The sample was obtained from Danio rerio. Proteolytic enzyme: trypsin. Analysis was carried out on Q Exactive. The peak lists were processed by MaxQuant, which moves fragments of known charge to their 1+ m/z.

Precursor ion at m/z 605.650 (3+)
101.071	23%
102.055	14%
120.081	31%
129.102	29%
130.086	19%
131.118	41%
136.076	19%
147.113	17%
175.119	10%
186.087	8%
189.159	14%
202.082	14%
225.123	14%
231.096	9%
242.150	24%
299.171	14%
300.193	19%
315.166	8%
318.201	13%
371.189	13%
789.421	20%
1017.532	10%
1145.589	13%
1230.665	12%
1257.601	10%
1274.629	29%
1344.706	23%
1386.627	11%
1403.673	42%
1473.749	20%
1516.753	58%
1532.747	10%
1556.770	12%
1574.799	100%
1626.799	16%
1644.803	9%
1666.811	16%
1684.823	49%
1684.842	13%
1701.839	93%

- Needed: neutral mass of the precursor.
  That works out to 1813.928 Da: (m/z − 1.00728) × 3.

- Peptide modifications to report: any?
  No, nothing to report.

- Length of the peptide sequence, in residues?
  15 residues in total.

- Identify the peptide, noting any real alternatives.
  #1 IGQLEEQLDVETRER | very likely

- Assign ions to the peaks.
  175.12 is y1 | 789.42 is y6 | 1017.53 is y8 | 1145.59 is y9 | 1274.63 is y10 | 1403.67 is y11 | 1516.75 is y12 | 1644.80 is y13 | 1701.84 is y14 | 299.17 is b3 | 1257.60 is y10-NH3 | 1626.80 is y13-H2O | 1684.82 is y14-NH3 | 186.09 is int GQ | 231.10 is int ET | 242.15 is int QL | 371.19 is int QLE | 101.07 is Imm-Q | 102.06 is Imm-E

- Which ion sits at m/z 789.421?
  m/z 789.421 is assigned as y6, that is, the last 6 residues (VETRER), charge 1+.

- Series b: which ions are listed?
  b3.